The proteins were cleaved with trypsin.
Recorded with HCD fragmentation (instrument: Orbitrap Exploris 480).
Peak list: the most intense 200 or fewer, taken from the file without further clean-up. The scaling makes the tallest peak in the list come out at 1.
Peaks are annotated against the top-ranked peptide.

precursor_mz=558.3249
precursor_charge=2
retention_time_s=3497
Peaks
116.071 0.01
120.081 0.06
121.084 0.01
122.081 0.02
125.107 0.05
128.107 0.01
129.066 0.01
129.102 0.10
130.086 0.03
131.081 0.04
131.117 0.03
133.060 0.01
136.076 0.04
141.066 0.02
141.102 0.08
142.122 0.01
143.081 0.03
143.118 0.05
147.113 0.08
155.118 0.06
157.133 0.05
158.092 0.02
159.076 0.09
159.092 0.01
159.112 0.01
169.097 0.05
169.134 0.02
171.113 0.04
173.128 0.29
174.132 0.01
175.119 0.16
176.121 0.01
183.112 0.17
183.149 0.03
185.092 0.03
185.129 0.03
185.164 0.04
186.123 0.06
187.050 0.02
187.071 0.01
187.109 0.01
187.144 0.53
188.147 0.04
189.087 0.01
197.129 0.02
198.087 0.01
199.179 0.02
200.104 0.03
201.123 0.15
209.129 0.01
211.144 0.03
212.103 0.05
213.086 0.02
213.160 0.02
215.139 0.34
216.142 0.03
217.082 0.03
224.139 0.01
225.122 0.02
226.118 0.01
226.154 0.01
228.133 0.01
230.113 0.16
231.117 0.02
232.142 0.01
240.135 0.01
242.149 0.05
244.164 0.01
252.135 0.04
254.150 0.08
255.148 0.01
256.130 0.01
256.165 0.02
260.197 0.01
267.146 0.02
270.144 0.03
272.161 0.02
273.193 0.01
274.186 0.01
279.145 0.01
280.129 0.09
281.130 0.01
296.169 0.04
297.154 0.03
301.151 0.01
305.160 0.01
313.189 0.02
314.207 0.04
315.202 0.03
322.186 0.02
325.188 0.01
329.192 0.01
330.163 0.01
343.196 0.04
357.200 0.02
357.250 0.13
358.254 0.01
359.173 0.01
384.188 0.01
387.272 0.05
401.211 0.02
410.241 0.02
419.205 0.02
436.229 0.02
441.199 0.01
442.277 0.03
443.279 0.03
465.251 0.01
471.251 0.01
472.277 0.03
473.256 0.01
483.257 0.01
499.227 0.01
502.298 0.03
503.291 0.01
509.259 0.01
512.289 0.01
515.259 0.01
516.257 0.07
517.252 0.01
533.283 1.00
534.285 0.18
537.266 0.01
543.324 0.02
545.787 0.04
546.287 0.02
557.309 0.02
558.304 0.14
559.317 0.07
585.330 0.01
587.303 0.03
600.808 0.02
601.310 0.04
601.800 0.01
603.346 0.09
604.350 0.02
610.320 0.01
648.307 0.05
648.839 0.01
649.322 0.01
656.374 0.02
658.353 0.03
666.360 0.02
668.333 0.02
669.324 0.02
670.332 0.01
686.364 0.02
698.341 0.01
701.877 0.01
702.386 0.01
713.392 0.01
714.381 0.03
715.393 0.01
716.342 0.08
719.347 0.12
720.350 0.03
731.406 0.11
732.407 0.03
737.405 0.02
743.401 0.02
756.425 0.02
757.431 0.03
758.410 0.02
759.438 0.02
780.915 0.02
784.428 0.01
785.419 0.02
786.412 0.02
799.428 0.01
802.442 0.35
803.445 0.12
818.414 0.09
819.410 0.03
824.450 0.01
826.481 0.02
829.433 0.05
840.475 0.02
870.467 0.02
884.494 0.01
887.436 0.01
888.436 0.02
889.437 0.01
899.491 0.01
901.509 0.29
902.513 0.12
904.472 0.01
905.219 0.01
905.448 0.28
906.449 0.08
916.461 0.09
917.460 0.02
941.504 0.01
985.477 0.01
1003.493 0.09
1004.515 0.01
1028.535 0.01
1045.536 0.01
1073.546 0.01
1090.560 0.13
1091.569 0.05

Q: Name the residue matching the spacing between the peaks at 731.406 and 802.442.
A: The separation is 71.036, consistent with alanine (A) at residue mass 71.037.

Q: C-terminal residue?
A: R (arginine).

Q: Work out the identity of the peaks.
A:
| m/z | ion |
|---|---|
| 175.119 | y(1) |
| 274.186 | y(2) |
| 387.272 | y(3) |
| 502.298 | y(4) |
| 603.346 | y(5) |
| 731.406 | y(6) |
| 802.442 | y(7) |
| 901.509 | y(8) |
| 215.139 | b(2) |
| 314.207 | b(3) |
| 158.092 | y(1)-NH3 |
| 585.330 | y(5)-H2O |
| 713.392 | y(6)-H2O |
| 714.381 | y(6)-NH3 |
| 357.200 | y(6)-H2O++ |
| 784.428 | y(7)-H2O |
| 785.419 | y(7)-NH3 |
| 197.129 | b(2)-H2O |
| 824.450 | b(8)-H2O |
| 187.144 | a(2) |
| 301.151 | internal AQT |
| 330.163 | internal TDL |
| 176.121 | y(1) M+1 |
| 188.147 | a(2) M+1 |
| 216.142 | b(2) M+1 |
| 604.350 | y(5) M+1 |
| 732.407 | y(6) M+1 |
| 803.445 | y(7) M+1 |
| 902.513 | y(8) M+1 |

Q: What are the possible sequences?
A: TLVAQTDLVR - 99%
Probably co-isolated: LSSLEDDPLK (2+), giving y(1) 147.113, b(2) 201.123, y(2) 260.197, y(3) 357.250, y(4) 472.277, y(5) 587.303, y(6) 716.342, y(7) 829.433, y(8) 916.461, y(9) 1003.493